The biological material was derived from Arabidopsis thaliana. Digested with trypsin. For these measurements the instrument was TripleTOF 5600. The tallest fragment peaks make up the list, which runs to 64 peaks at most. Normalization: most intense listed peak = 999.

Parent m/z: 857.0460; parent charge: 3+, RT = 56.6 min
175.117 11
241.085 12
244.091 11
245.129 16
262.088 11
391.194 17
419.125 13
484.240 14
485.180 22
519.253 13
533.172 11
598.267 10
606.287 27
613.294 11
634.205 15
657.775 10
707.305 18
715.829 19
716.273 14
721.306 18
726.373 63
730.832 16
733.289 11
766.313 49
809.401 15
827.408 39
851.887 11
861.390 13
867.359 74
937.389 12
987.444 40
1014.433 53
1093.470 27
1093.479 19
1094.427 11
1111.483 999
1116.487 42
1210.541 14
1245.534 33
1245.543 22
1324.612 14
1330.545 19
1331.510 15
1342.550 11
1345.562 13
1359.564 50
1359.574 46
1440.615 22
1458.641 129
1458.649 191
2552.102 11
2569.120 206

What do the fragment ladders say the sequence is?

Precursor at m/z 857.0460 and 3+, hence neutral mass 2568.116 Da.

Take water plus a proton (19.018) as the start and read the y series from the C-terminus:
y1 175.117: +156.099 = R
y3 391.194: +216.077 = a mass that would fit D + T, or E + S
y4 519.253: +128.059 = Q
y5 606.287: +87.034 = S
y6 766.313: +160.026 = C(+57.02)
y7 867.359: +101.046 = T
y8 1014.433: +147.074 = F
y9 1111.483: +97.050 = P
y10 1210.541: +99.058 = V
The last y ion falls 1358.58 short of MH+, which corresponds to residues not identified by this step

The b series is read from the N-terminus and starts from a proton (1.007):
b ion 484.240: +483.233 = residues not identified by this step
b ion 726.373: +242.133 = a mass that would fit E + L/I, or K + N
b ion 827.408: +101.035 = T
b ion 987.444: +160.036 = C(+57.02)
b ion 1116.487: +129.043 = E
b ion 1245.534: +129.047 = E
b ion 1359.574: +114.040 = N
b ion 1458.641: +99.067 = V

So far the sequence reads [gap 483.233][gap 242.133]TC(+57.02)EENVPFTC(+57.02)SQ[gap 216.077]R, with masses in place of the unread parts.

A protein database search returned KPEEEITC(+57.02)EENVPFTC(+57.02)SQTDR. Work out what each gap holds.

Gap 483.233 -> KPEE (483.233)
Gap 242.133 -> EI (242.127)
Gap 216.077 -> TD (216.075)
Its calculated mass is 2568.111 Da, and the precursor gives 2568.116.

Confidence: near certain
Identified fragments: y1 (175.117); internal EN (244.091); internal PF (245.129); internal TC(+57.02) (262.088); y3 (391.194); internal C(+57.02)EE (419.125); b4 (484.240); y4 (519.253); y5 (606.287); b12-NH3²⁺ (721.306); b6 (726.373); y6 (766.313); b7-H2O (809.401); b7 (827.408); b14²⁺ (851.887); y7 (867.359); b8 (987.444); y8 (1014.433); y9-H2O (1093.470); y9 (1111.483); b9 (1116.487); y10 (1210.541); b10 (1245.534); y11 (1324.612); b11-NH3 (1342.550); b11 (1359.574); b12-H2O (1440.615); b12 (1458.641); precursor (2569.120)